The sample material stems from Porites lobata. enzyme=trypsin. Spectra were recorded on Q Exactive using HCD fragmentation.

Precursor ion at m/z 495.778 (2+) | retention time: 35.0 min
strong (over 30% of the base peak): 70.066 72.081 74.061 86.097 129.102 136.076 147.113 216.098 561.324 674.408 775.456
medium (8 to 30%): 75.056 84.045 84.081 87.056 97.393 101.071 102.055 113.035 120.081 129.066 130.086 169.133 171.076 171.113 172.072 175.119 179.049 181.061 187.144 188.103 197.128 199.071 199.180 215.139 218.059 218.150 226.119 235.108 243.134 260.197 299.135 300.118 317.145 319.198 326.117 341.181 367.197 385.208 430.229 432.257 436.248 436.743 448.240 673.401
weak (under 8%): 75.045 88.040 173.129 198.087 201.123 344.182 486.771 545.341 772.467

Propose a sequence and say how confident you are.
1. TNTLLETAK: near certain

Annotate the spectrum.
immonium L/I at 86.097, a(1) at 74.061, b(2) at 216.098, y(5) at 561.324, y(1) at 147.113, y(7) at 775.456, y(6) at 674.408, y(1)-H2O at 129.102, immonium E-H2O at 84.045, y(3) at 319.198, y(4) at 448.240, b(2)-NH3 at 199.071, int TL at 215.139, b(3) at 317.145, b(3)-H2O at 299.135, immonium K-NH3 at 84.081, int TL-H2O at 197.128, y(1)-NH3 at 130.086, y(8)-H2O++ at 436.248, y(2) at 218.150, immonium N at 87.056, a(2) at 188.103, b(4) at 430.229, int TL-CO at 187.144, immonium E at 102.055, int LE at 243.134, b(3)-NH3 at 300.118, y(8)-NH3++ at 436.743, b(2)-H2O at 198.087, y(2)-NH3 at 201.123, p-H2O++ at 486.771, int LET at 344.182

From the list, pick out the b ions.
b2, b3 and b4.